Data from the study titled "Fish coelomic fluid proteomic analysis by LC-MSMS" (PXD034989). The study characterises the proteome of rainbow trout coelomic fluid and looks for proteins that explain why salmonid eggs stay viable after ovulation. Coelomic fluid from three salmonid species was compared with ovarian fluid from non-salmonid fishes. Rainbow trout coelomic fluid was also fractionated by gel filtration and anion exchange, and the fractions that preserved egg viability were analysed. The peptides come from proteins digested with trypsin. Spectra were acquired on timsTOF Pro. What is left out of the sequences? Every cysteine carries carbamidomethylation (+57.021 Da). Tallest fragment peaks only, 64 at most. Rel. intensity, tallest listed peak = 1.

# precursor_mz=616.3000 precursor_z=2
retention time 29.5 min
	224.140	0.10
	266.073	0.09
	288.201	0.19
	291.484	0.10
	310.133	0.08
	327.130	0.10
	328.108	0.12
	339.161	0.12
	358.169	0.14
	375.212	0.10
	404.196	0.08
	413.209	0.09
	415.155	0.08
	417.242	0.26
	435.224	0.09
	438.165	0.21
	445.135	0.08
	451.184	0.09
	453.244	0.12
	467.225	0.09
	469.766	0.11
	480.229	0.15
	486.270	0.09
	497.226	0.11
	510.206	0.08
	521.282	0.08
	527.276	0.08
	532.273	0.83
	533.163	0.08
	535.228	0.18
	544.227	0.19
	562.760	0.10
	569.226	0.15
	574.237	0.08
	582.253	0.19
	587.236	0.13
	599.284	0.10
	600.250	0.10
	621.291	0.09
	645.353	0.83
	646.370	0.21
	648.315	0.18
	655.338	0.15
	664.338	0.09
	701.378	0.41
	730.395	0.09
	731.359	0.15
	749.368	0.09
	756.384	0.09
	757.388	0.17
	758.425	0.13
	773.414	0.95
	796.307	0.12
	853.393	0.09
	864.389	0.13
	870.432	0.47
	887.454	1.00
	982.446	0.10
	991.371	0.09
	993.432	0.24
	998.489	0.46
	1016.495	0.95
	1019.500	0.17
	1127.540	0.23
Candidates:
1. NTENQLDELR [99%]
Mods: none | Cleavages seen: 7 of 9 | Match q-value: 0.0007
Peak identities: {"y2": 288.201, "y3": 417.242, "y4": 532.273, "y5": 645.353, "y6": 773.414, "y7": 887.454, "y8": 1016.495, "b5": 587.236, "y6-NH3": 756.384, "y7-NH3": 870.432, "y7-H2O 2+": 435.224, "y8-H2O": 998.489, "b3-H2O": 327.130, "b3-NH3": 328.108, "b5-H2O": 569.226}